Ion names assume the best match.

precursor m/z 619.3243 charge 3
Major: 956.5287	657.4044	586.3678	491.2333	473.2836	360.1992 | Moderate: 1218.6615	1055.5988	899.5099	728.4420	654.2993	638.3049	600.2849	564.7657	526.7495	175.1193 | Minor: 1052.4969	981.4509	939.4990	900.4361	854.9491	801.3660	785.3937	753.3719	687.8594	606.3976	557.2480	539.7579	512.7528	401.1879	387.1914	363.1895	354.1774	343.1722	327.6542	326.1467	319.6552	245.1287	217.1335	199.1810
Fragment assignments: 175.1193 = y1 +R | 360.1992 = y3 +GQ | 473.2836 = y4 +I | 586.3678 = y5 +L | 657.4044 = y6 +A | 728.4420 = y7 +A | 899.5099 = y9 +GN | 956.5287 = y10 +G | 1055.5988 = y11 +V | 1218.6615 = y12 +Y | 854.9491 = y17^2+ | 245.1287 = b2 +FP | 638.3049 = b6 | 319.6552 = b6^2+ | 801.3660 = b7 +Y | 401.1879 = b7^2+ | 900.4361 = b8 +V | 564.7657 = b11^2+ +GGN | 600.2849 = b12^2+ +A | 343.1722 = y3-17 | 939.4990 = y10-17 | 217.1335 = a2 | 354.1774 = internal-PGAQ | 491.2333 = internal-PGAQH | 654.2993 = internal-PGAQHY
Ranked matches: {"FPGAQHYVGGNAALIGQR": "99%"}
Mods: none
Error: +1.2 ppm
Share of listed intensity explained: 81%
Bond coverage: 12 of 17
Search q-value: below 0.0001
Protein's organism: Mus musculus
Precursor neutral mass: 1854.951 Da
Stretches of unproven order: G3-H6, G10-N11, G16-Q17

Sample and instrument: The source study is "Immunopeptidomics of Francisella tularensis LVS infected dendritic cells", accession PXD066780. The peptides were measured without protease digestion. The spectra were recorded on Q Exactive.